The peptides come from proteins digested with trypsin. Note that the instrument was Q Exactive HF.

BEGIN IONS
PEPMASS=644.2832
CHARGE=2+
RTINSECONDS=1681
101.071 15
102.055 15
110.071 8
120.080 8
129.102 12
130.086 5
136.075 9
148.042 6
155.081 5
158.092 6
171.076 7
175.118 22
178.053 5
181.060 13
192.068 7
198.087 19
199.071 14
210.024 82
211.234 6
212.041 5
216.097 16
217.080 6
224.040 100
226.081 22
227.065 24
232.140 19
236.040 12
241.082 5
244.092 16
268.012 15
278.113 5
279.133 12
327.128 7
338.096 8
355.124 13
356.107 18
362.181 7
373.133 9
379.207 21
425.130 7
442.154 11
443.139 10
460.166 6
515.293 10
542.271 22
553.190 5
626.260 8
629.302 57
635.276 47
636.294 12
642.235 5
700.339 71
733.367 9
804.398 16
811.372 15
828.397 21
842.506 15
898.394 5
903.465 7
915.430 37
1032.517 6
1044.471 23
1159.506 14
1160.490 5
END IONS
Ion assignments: {"a1": 101.07, "imm. E": 102.06, "imm. F": 120.08, "imm. Y": 136.08, "y1-NH3": 158.09, "y1": 175.12, "internal ES-H2O": 199.07, "a2": 216.10, "internal ES": 217.08, "b2-H2O": 226.08, "b2-NH3": 227.07, "y2": 232.14, "b2": 244.09, "b3-H2O": 355.12, "b3-NH3": 356.11, "y3-NH3": 362.18, "b3": 373.13, "y3": 379.21, "b4-H2O": 442.15, "b4-NH3": 443.14, "b4": 460.17, "y4": 542.27, "y5": 629.30, "prec-H2O(2+)": 635.28, "b6-NH3": 642.24, "y6": 700.34, "y7-NH3": 811.37, "y7": 828.40, "y8-NH3": 898.39, "y8": 915.43, "y9": 1044.47, "y10": 1159.51}
ID: QDESQASYFGR
Match probability: 99%
PTMs: none | Calculated mass: 1286.5527 Da | Mass error: -0.7 ppm | Intensity explained: 58% | Backbone bonds with an ion: 10 of 10 | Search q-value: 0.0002